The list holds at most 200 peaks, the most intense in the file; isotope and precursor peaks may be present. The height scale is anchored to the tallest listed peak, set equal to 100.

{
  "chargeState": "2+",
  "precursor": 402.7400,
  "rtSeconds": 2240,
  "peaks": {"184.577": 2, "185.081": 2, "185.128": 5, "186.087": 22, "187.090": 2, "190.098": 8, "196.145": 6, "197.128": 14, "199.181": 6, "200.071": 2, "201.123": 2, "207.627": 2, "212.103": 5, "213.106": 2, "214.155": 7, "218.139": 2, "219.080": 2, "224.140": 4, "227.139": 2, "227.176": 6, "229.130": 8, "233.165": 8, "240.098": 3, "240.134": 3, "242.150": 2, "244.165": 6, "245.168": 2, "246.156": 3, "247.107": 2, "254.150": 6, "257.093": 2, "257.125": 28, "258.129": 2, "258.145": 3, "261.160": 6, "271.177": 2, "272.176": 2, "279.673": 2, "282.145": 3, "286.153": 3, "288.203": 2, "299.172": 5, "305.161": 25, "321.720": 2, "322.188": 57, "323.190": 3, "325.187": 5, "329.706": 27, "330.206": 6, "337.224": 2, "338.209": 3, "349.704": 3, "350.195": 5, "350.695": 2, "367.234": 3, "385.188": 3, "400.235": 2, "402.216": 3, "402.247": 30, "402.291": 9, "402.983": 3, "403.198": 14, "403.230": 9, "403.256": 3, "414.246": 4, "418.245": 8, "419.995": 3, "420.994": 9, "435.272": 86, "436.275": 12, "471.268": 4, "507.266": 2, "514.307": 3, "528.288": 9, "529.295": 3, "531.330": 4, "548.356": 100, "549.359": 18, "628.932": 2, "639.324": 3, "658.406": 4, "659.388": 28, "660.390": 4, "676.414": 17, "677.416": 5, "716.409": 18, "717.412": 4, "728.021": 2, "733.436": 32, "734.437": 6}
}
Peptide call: AGQLLFR [confident, 99%]
Mods: none
Matched intensity: 65%
Species: Chlorobaculum tepidum
Interpreted peaks: int GQ at 186.087; int GQ M+1 at 187.090; int LL-CO at 199.181; int QL-CO at 214.155; int LL at 227.176; a3 at 229.130; int LF-CO at 233.165; b3-NH3 at 240.098; int QL at 242.150; b3 at 257.125; b3 M+1 at 258.129; int LF at 261.160; int GQL at 299.172; y2-NH3 at 305.161; y2 at 322.188; y2 M+1 at 323.190; y3-NH3 at 418.245; y3 at 435.272; y3 M+1 at 436.275; y4-NH3 at 531.330; y4 at 548.356; y4 M+1 at 549.359; y5-NH3 at 659.388; y5-NH3 M+1 at 660.390; y5 at 676.414; y5 M+1 at 677.416; y6-NH3 at 716.409; y6-NH3 M+1 at 717.412; y6 at 733.436; y6 M+1 at 734.437

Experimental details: Origin (species): Chlorobaculum tepidum TLS. Sample conditions: material: extracellular sulfur globules; time: 20 hours post incubation. The digestion used trypsin. Ion dissociation was performed by HCD.